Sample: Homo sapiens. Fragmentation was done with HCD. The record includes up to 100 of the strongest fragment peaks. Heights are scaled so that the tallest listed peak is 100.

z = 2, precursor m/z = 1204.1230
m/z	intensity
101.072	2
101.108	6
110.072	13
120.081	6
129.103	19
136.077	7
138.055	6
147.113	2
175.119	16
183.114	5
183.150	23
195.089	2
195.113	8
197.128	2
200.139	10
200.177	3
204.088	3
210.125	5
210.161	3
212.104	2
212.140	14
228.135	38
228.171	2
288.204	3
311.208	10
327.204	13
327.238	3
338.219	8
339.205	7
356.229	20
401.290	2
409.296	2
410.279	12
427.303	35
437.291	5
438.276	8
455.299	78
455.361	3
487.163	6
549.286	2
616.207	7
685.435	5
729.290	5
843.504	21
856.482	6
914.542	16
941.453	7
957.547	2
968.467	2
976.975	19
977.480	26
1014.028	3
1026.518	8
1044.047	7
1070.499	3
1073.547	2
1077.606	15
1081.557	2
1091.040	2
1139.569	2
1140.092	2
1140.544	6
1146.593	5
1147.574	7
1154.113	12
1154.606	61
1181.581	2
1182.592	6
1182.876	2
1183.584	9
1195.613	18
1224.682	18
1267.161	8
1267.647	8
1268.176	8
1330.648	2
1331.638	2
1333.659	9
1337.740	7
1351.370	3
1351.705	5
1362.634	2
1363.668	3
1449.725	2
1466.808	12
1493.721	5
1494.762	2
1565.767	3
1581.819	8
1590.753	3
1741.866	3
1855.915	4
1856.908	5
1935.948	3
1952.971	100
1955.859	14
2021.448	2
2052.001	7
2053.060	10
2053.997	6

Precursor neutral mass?
It is 2406.231 Da, since (m/z − 1.00728) × 2 gives that value.

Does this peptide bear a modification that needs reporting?
Yes. Modification(s): carbamidomethylation on C7.

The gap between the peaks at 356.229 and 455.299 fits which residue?
Gap of 99.070 observed, consistent with residue mass 99.068 for valine (V).

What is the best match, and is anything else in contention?
KVQVPNC(cam)DEIFYAGTGNLLLR
Estimated confidence: 0.99
Runners-up: nothing close

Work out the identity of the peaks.
1952.971 -> y17, 455.299 -> b4, 228.135 -> VQ internal, 427.303 -> a4, 977.480 -> y17^2+ isotope, 843.504 -> y8, 356.229 -> b3, 976.975 -> y17^2+, 1224.682 -> y11, 1195.613 -> precursor-17^2+, 914.542 -> y9, 175.119 -> y1, 1077.606 -> y10, 327.204 -> VQV internal, 1466.808 -> y13, 200.139 -> VQ-28 internal, 1183.584 -> b10, 438.276 -> b4-17, 338.219 -> b3-18, 1581.819 -> y14, 1026.518 -> y18^2+, 2052.001 -> y18, 1337.740 -> y12, 339.205 -> b3-17, 941.453 -> b8, 136.077 -> Imm-Y, 616.207 -> PNC(cam)DE internal, 120.081 -> Imm-F, 487.163 -> PNC(cam)D internal, 101.108 -> a1, 1856.908 -> y16 isotope, 1493.721 -> b12, 729.290 -> PNC(cam)DEI internal, 437.291 -> b4-18, 685.435 -> y6, 1855.915 -> y16, 210.161 -> b2-18, 1741.866 -> y15, 288.204 -> y2, 1935.948 -> y17-17, 200.177 -> a2, 1070.499 -> b9, 212.104 -> PN internal, 401.290 -> y3, 968.467 -> y17-17^2+, 228.171 -> b2, 1140.092 -> y20^2+, 197.128 -> VP internal, 101.072 -> Imm-Q, 1330.648 -> b11, 1081.557 -> y19-18^2+

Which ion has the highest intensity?
It is y17 at m/z 1952.971: the last 17 residues (PNCDEIFYAGTGNLLLR), charge 1+.

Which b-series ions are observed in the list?
b2, b3, b4, b8, b9, b10, b11 and b12.

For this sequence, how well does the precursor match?
That is an error of -2.1 ppm, since the calculated m/z is 1204.1256.

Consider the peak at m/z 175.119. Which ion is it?
m/z 175.119 corresponds to y1, i.e. the last residue (R), charge 1+.